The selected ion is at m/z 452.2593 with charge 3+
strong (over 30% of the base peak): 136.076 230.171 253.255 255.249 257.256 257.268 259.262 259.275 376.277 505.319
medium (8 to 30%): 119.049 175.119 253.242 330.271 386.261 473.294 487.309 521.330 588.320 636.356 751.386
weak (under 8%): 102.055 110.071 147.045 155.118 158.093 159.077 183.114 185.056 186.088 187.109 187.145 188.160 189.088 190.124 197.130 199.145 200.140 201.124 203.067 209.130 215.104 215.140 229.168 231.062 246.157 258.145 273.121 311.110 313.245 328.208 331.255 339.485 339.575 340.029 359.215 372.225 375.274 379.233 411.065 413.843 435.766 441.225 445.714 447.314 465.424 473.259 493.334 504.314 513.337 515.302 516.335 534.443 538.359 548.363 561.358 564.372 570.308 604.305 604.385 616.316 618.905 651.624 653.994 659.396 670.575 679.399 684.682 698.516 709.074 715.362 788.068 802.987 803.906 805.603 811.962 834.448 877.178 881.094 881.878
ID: YK[TMT6plex]DDVEK[TMT6plex]
Conf.: 0.95
Not ruled out: nothing close
Modified residues: a TMT 6/10/11-plex tag on K2 and a TMT 6/10/11-plex tag on K7 | Precursor mass error: +1.1 ppm | Bonds covered: 5 of 6 | From protein: AFG3 family protein (MGAL_10B040840, A0A8B6DJM9) | Protein's organism: Mytilus galloprovincialis | Residues the ladder does not order: Y1-K2
Explained peaks: y1+ (376.277), y2+ (505.319), y3+ (604.385), y5+ (834.448), b2+ (521.330), b3+ (636.356), b4+ (751.386), y2-H2O+ (487.309), a2+ (493.334), int(K[TMT6plex]DD) (588.320), imm(E) (102.055), imm(Y) (136.076), intact tag (230.171)

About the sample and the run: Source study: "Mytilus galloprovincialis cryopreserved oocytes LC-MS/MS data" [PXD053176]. Derived from Mytilus galloprovincialis. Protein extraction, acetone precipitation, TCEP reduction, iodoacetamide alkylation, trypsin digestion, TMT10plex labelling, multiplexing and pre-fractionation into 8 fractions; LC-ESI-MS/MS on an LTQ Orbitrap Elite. Sample conditions: material: oocytes; multiplexed conditions: seawater control, DMSO 1.5 M, ethylene glycol 1.5 M, each cryoprotectant with flash freezing or monitored slow freezing; fraction: 1. Enzyme: trypsin. The instrument was LTQ Orbitrap Elite.